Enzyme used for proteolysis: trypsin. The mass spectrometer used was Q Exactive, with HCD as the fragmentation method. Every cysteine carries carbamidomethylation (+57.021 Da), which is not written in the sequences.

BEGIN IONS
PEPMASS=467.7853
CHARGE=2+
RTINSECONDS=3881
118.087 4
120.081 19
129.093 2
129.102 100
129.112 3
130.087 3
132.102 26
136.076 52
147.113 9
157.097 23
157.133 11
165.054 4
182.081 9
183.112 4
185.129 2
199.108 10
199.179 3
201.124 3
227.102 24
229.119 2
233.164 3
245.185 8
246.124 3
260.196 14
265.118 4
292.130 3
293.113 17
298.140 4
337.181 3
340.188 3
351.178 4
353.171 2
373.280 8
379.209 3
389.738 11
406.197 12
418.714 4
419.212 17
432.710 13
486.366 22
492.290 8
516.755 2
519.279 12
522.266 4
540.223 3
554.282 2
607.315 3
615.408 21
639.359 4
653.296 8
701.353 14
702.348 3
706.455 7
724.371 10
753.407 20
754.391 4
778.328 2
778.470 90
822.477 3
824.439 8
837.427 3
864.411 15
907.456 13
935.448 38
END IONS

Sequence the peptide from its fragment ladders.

Precursor: m/z 467.7853; charge: 2+; neutral mass: 933.556 Da.

y fragments, read from the C-terminus, starting with one water and one proton (19.018):
y1 147.113: +128.095 = K
y2 260.196: +113.083 = L/I
y3 373.280: +113.084 = L/I
y4 486.366: +113.086 = L/I
y5 615.408: +129.042 = E
y6 778.470: +163.062 = Y
Taking the last y ion from MH+ leaves 156.09 = a gap (could be R, or G + V, in either order)

Putting the steps together: <gap 156.09>YELLLK. This is not a full sequence. I and L are not distinguished.

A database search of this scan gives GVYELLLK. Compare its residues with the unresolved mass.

GV weighs 156.090, for the gap of 156.09.
The peptide's calculated mass is 933.554 Da.

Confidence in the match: 99%
Peak annotations:
ion	m/z
a2	129.102
y1-NH3	130.087
imm. Y	136.076
y1	147.113
b2	157.097
y2	260.196
YE-CO internal	265.118
YE internal	293.113
y3	373.280
y6^2+	389.738
YEL internal	406.197
y4	486.366
YELL internal	519.279
y5	615.408
y6	778.470